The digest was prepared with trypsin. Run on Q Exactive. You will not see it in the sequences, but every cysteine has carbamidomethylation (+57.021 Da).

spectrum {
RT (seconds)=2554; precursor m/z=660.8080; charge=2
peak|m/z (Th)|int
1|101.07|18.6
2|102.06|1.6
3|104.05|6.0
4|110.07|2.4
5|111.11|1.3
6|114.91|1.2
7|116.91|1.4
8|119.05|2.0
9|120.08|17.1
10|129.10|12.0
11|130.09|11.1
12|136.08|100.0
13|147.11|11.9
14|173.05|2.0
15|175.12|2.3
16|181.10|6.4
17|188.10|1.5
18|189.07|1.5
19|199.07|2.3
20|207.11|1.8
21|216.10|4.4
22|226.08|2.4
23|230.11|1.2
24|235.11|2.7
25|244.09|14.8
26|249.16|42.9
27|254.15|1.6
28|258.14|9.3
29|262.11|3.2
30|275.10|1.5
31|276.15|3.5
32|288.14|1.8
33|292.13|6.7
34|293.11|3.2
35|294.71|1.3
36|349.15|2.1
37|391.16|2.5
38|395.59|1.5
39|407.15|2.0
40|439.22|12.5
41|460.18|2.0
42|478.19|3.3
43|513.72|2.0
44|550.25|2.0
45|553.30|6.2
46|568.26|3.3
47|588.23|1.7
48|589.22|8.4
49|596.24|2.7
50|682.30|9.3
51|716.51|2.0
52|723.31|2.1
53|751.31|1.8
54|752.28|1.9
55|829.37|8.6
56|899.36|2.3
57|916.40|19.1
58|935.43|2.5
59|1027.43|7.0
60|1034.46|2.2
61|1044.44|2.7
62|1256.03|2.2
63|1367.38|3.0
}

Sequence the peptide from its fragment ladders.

A neutral mass of 1319.601 Da follows from the precursor at m/z 660.8080 with charge 2+.

Starting from water plus a proton (19.018), the y series reads from the C-terminus:
y1 147.11: +128.09 = K
y2 276.15: +129.04 = E
y3 439.22: +163.07 = Y
y4 568.26: +129.04 = E
y5 682.30: +114.04 = N
y6 829.37: +147.07 = F
y7 916.40: +87.03 = S
How far from the last y ion to MH+? 404.21 = unidentified residues

Reading, N- to C-terminus: <gap 404.21>SFNEYEK (unresolved stretches are given as masses).

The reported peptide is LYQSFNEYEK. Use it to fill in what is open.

Gap 404.21 -> LYQ (404.206)
The peptide's calculated mass is 1319.603 Da.

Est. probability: 99%
Ion assignments:
147.11  y1
276.15  y2
439.22  y3
568.26  y4
682.30  y5
829.37  y6
916.40  y7
129.10  y1-H2O
130.09  y1-NH3
258.14  y2-H2O
550.25  y4-H2O
1027.43  y8-NH3
513.72  y8-H2O 2+
249.16  a2
188.10  internal QS-CO
207.11  internal SF-CO
216.10  internal QS
226.08  internal NE-H2O
235.11  internal SF
244.09  internal NE
292.13  internal YQ
349.15  internal SFN
391.16  internal FNE
407.15  internal NEY
478.19  internal SFNE
101.07  imm Q
102.06  imm E
120.08  imm F
136.08  imm Y